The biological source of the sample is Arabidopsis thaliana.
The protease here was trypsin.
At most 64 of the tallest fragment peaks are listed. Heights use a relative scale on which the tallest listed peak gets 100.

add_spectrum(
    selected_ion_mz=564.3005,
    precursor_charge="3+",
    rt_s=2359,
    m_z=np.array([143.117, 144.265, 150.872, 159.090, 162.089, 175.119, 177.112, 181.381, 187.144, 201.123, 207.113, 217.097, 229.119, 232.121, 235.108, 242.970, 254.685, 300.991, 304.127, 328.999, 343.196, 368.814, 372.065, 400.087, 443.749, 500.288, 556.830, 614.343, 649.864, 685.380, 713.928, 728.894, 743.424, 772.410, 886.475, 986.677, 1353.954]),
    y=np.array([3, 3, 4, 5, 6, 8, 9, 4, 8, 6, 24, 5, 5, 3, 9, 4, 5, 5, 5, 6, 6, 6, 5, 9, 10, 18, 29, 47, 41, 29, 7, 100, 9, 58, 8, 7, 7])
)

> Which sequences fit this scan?
FSSAADILAGTSAARPR (very high, 99%)

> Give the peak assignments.
175.119 y(1) | 201.123 int DI-CO | 207.113 a(2) | 217.097 b(2)-H2O | 229.119 int DI | 235.108 b(2) | 304.127 b(3)-H2O | 343.196 int LAGT | 443.749 y(9) 2+ | 500.288 y(10) 2+ | 556.830 y(11) 2+ | 614.343 y(12) 2+ | 649.864 y(13) 2+ | 685.380 y(14) 2+ | 728.894 y(15) 2+ | 772.410 y(16) 2+ | 886.475 y(9)

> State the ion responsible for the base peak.
m/z: 728.894 | Ion: y(15) 2+ | Description: the last 15 residues (SAADILAGTSAARPR), charge 2+

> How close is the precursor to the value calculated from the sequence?
Calculated m/z 564.3006 implies an error of -0.1 ppm.

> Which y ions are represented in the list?
y1, y9, y10, y11, y12, y13, y14, y15 and y16.